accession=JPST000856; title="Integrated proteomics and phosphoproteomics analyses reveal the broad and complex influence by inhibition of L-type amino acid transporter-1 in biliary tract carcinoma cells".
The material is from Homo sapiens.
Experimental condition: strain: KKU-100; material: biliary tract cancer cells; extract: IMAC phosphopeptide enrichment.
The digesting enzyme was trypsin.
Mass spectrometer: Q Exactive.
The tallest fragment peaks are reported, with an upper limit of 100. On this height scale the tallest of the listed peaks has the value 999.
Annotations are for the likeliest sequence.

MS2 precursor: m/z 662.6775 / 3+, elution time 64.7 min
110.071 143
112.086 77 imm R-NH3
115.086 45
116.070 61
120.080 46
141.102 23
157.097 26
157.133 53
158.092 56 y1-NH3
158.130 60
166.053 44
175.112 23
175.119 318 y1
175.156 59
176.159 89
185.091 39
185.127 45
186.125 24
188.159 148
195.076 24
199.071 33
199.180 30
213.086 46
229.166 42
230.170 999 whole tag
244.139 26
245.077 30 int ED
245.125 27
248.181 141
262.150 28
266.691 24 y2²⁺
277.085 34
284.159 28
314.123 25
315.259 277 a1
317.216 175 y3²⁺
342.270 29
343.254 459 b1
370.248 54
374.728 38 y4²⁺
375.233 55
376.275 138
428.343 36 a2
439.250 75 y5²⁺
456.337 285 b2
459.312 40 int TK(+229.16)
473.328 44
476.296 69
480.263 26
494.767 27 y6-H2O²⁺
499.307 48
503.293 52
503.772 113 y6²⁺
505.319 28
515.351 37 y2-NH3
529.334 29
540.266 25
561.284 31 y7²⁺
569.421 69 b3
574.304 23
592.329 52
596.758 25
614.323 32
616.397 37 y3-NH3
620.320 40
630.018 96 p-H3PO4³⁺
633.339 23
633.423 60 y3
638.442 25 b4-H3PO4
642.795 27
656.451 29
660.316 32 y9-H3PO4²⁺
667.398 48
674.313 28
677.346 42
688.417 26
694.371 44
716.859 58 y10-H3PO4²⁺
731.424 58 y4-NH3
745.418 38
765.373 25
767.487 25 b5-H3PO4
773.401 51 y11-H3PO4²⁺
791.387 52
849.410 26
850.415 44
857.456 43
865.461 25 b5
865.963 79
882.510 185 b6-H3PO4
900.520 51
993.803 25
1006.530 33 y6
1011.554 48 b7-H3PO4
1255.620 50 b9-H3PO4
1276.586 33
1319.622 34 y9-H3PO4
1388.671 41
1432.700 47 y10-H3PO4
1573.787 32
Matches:
  (+229.16)-LLLS(+79.97)EDEEDTK(+229.16)R	99%
Mods: a TMT 6/10/11-plex tag on the N-terminus, phosphorylation on S4 and a TMT 6/10/11-plex tag on K11; Elemental formula: C76[13C]8H143N18[15N]2O32P; Calculated monoisotopic mass: 1985.0124 Da; Error: -0.9 ppm; Share of listed intensity explained: 58%; Bond coverage: 10 of 11; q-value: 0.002; Specificity: one end was not made by the enzyme